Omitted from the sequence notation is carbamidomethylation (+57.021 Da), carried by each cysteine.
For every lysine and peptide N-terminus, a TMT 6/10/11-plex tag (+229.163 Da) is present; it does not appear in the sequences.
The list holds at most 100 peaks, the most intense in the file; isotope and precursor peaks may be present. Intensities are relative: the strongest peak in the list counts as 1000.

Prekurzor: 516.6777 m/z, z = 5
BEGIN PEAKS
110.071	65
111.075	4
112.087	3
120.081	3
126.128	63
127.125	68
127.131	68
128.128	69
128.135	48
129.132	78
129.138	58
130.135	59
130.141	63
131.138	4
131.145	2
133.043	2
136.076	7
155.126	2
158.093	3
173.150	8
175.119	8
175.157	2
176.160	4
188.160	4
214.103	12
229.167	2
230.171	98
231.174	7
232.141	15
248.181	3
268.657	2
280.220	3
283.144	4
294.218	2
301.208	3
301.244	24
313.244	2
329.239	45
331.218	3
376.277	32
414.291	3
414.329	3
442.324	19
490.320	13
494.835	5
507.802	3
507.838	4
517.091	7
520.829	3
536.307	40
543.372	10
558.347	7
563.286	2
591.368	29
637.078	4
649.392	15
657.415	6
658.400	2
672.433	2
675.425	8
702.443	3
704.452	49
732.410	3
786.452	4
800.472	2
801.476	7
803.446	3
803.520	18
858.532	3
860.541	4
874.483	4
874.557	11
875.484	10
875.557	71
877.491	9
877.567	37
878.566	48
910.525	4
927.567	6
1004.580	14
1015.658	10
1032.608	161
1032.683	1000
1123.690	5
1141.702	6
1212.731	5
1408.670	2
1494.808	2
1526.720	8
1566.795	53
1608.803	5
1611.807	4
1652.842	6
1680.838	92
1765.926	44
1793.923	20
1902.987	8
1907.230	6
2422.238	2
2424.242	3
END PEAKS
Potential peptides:
#1 KYCQRPCDNLHLCK	good, 90%
Formula: C102[13C]12H186N29[15N]3O29S3
Calculated monoisotopic mass: 2578.3539 Da
Precursor mass error: -0.7 ppm
Share of listed intensity explained: 37%
From protein: Zinc finger CCCH-type antiviral protein 1 (ZC3HAV1, Q7Z2W4)
Residues: 76-89
Organism: Homo sapiens
Observed mass: 2578.352 Da
Fragment ions: 110.07 is imm H; 111.08 is imm H 13C; 112.09 is imm R-NH3; 126.13 is reporter; 127.13 is reporter; 127.13 is reporter; 128.13 is reporter; 128.14 is reporter; 129.13 is reporter; 129.14 is reporter; 130.14 is reporter; 130.14 is reporter; 131.14 is reporter; 131.15 is reporter; 133.04 is imm C(cam); 136.08 is imm Y; 230.17 is whole tag; 231.17 is whole tag 13C; 268.66 is y2^2; 294.22 is b1^2; 376.28 is y1; 536.31 is y2; 649.39 is y3; 786.45 is y4; 910.53 is b3; 1566.80 is b8; 1652.84 is a9; 1680.84 is b9; 1765.93 is a10; 1793.92 is b10

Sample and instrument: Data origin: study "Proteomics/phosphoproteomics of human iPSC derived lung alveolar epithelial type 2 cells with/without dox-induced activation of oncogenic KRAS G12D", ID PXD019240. The sample was prepared from Homo sapiens. Experimental condition: strain: iPSC line with NKX2-1 GFP and SFTPC tdTomato reporters; material: iPSC-derived alveolar epithelial type 2 cells; genotype: doxycycline-inducible KRAS G12D in AAVS1; extract: whole proteome; tmt mix: doxycycline vs vehicle. Enzymatic digestion was performed using trypsin. Instrument = Q Exactive HF-X. Fragment peaks have been charge-reduced to 1+ wherever their charge could be determined.